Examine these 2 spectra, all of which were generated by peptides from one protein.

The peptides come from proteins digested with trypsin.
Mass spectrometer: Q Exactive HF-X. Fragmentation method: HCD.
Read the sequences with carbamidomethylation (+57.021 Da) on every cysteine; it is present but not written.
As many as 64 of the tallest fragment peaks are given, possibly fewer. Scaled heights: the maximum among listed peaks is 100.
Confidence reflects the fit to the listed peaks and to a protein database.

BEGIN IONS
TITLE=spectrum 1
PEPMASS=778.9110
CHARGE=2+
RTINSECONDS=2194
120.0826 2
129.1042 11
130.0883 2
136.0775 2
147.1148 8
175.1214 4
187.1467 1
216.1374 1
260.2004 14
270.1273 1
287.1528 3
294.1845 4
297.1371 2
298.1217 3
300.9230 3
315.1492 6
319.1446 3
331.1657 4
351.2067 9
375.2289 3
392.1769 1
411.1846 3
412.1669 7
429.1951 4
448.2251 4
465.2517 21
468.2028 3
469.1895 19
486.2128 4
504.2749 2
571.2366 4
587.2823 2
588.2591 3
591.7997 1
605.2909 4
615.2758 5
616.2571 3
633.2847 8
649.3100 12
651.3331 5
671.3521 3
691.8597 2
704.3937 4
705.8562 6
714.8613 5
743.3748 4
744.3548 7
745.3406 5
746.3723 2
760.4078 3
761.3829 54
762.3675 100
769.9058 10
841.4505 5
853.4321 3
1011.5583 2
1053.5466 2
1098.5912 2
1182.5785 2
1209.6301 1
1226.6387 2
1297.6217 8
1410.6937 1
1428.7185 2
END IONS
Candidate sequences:
* KSDQSGIHSLEDLK 0.99
Fragment ions: 147.11 = y1 +K, 260.20 = y2 +L, 375.23 = y3 +D, 504.27 = y4 +E, 704.39 = y6 +SL, 841.45 = y7 +H, 1011.56 = y9 +GI, 1098.59 = y10 +S, 671.35 = y12^2 +DQ, 1428.72 = y13 +S, 714.86 = y13^2, 216.14 = b2 +KS, 331.17 = b3 +D, 853.43 = b8, 1053.55 = b10 +SL, 1182.58 = b11 +E, 591.80 = b11^2, 1297.62 = b12 +D, 649.31 = b12^2, 1410.69 = b13 +L, 705.86 = b13^2, 129.10 = y1-18, 130.09 = y1-17, 1209.63 = y11-17, 769.91 = prec-18^2

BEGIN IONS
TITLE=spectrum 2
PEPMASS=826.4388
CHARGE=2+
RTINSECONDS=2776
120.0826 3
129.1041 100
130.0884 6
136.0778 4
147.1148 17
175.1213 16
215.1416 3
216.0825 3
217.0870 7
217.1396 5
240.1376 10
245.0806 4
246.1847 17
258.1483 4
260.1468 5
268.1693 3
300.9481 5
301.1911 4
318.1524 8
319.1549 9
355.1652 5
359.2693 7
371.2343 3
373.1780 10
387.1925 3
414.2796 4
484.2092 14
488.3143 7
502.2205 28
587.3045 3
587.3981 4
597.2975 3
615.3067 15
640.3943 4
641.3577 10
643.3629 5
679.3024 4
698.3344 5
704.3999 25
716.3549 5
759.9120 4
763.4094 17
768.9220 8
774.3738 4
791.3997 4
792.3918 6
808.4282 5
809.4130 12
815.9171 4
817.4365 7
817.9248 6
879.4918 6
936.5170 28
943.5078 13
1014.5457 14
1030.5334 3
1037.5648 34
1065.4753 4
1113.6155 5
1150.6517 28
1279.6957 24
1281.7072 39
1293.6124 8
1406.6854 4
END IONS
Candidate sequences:
* DEKELTGYEVEIVK 0.99
Fragment ions: 147.11 = y1 +K, 246.18 = y2 +V, 359.27 = y3 +I, 488.31 = y4 +E, 879.49 = y7 +YEV, 936.52 = y8 +G, 1037.56 = y9 +T, 1150.65 = y10 +L, 1279.70 = y11 +E, 704.40 = y12^2 +K, 768.92 = y13^2 +E, 245.08 = b2 +DE, 373.18 = b3 +K, 502.22 = b4 +E, 615.31 = b5 +L, 716.35 = b6 +T, 387.19 = b7^2 +G, 1293.61 = b11, 1406.69 = b12 +I, 129.10 = y1-18, 130.09 = y1-17, 759.91 = y13-18^2, 355.17 = b3-18, 484.21 = b4-18, 597.30 = b5-18, 217.09 = a2, 817.44 = prec-18^2, 817.92 = prec-17^2, 215.14 = internal LT, 240.14 = internal EK-18, 258.15 = internal EK, 371.23 = internal KEL, 136.08 = imm. Y

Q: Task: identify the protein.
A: Transporter substrate-binding domain-containing protein (RAK27_02715, A0AAW9K2A5, Carnobacterium maltaromaticum).

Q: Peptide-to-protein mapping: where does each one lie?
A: DEKELTGYEVEIVK (67-80), KSDQSGIHSLEDLK (143-156).

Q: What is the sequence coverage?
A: 28 of 290 residues (10%).